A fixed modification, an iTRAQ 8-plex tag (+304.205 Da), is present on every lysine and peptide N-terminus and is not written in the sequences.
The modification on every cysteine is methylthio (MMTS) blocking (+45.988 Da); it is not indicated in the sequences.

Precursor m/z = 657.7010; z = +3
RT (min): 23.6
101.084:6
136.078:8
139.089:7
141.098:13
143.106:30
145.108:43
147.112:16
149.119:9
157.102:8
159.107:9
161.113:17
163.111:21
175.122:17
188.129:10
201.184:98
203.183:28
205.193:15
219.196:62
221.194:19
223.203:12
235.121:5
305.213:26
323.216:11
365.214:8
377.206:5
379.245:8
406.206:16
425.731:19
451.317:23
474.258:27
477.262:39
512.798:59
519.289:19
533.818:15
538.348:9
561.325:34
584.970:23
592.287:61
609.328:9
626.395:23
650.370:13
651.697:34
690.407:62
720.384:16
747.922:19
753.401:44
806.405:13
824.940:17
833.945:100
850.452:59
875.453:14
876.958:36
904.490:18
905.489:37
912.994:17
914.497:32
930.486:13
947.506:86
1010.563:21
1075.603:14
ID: GDDKPPPHLGSSR 99%
Mods: only the fixed ones; Formula: C71[13C]14H139N25[15N]2O26; Mass error: +0.8 ppm; Intensity explained: 41%; Stretches of unproven order: G1-D2, P7-H8, G10-S12
Assignments:
175.122: y1
305.213: tag ion
377.206: y7 2+
406.206: y4
425.731: y8 2+
474.258: y9 2+
477.262: b2
512.798: b4 2+
519.289: y5
561.325: b5 2+
592.287: b3
651.697: precursor-H2O 3+
690.407: y10 2+
747.922: y11 2+
753.401: y7
850.452: y8
930.486: y9-NH3
947.506: y9

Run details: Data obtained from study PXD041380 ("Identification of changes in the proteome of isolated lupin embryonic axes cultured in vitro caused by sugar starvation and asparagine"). The study covers Lupinus albus and Lupinus mutabilis. Recorded for this sample: material: embryonic axes; time: 96 h in vitro culture; medium: Heller medium. enzyme=trypsin. What were the spectra measured on? Q Exactive.